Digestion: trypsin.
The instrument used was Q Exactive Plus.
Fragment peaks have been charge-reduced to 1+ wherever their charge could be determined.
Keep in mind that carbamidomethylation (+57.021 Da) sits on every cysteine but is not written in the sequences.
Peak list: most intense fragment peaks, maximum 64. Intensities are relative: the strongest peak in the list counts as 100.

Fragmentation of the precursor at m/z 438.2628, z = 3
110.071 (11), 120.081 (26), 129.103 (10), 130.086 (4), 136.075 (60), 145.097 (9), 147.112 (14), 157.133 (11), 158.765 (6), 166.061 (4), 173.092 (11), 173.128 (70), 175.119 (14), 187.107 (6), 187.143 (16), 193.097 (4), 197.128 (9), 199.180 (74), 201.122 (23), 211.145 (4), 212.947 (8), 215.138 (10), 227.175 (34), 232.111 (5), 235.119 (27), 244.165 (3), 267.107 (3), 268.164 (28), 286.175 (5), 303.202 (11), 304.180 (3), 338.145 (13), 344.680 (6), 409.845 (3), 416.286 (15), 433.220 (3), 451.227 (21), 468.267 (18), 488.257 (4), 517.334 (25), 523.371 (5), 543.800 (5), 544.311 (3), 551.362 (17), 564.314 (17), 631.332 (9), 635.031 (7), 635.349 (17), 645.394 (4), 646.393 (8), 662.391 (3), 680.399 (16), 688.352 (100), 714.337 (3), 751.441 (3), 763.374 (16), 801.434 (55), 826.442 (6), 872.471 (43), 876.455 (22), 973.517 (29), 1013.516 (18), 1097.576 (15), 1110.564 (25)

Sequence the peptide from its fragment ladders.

Charge 3+ and m/z 438.2628 put the neutral mass of the precursor at 1311.767 Da.

y series, reading in from the C-terminus, initial value water plus a proton (19.018):
y1 175.119: +156.101 = R
y? 468.267: +293.148 = possibly H + R (order not shown)
y? 631.332: +163.065 = Y
y? 688.352: +57.020 = G
y? 801.434: +113.082 = L/I
y? 872.471: +71.037 = A
y? 973.517: +101.046 = T
From the end of the y ladder to the whole peptide (MH+): 339.26 = unidentified residues

Putting the steps together: <339.26>TALGY<293.148>R. This is not a full sequence. Read L as L or I.

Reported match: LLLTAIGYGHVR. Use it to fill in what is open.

339.26 = LLL (calculated 339.252)
293.148 = GHV (calculated 293.149)
Whole peptide: calculated 1311.766 Da, measured 1311.767.

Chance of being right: 99%
Ion assignments: 175.119: y1+; 468.267: y4+; 631.332: y5+; 688.352: y6+; 344.680: y6++; 801.434: y7+; 872.471: y8+; 973.517: y9+; 543.800: y10++; 227.175: b2+; 199.180: a2+; 145.097: TA-CO internal; 173.092: TA internal; 187.143: LT-CO internal; 197.128: LT-H2O internal; 215.138: LT internal; 268.164: LTA-H2O internal; 286.175: LTA internal; 110.071: immonium H; 136.075: immonium Y